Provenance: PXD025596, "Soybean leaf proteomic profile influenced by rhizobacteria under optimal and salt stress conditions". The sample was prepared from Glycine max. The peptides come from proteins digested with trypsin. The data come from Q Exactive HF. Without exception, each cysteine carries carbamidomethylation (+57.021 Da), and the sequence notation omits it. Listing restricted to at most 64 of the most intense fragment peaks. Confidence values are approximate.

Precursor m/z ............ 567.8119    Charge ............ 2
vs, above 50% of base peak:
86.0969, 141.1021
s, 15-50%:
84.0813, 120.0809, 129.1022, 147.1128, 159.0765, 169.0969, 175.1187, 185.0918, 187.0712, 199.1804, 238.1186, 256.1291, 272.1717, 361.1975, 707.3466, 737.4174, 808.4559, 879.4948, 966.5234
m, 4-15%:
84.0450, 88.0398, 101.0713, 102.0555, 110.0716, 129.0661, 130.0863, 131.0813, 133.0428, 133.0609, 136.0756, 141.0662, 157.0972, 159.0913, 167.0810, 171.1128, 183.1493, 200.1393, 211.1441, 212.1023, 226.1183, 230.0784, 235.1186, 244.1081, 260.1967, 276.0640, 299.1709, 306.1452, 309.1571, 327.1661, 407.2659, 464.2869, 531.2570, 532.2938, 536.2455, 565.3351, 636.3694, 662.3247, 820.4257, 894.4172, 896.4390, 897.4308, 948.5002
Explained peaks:
| m/z | ion |
|---|---|
| 147.11 | y1 |
| 260.20 | y2 |
| 407.27 | y3 |
| 464.29 | y4 |
| 565.34 | y5 |
| 636.37 | y6 |
| 737.42 | y7 |
| 808.46 | y8 |
| 879.49 | y9 |
| 966.52 | y10 |
| 532.29 | y11(2+) |
| 169.10 | b2 |
| 256.13 | b3 |
| 327.17 | b4 |
| 129.10 | y1-H2O |
| 130.09 | y1-NH3 |
| 238.12 | b3-H2O |
| 309.16 | b4-H2O |
| 141.10 | a2 |
| 299.17 | a4 |
| 131.08 | int(SA-CO) |
| 141.07 | int(SA-H2O) |
| 157.10 | int(PS-CO) |
| 159.08 | int(SA) |
| 167.08 | int(PS-H2O) |
| 185.09 | int(PS) |
| 306.15 | int(TGF) |
| 84.08 | K-NH3 immonium |
| 86.10 | L/I immonium |
| 120.08 | F immonium |
Possible sequences:
1. APSAATATGFLK	secure, 99%
PTMs: none
Elemental formula: C51H83N13O16
Mass error: +1.0 ppm
Cleavages seen: 11 of 11
Precursor neutral mass: 1133.609 Da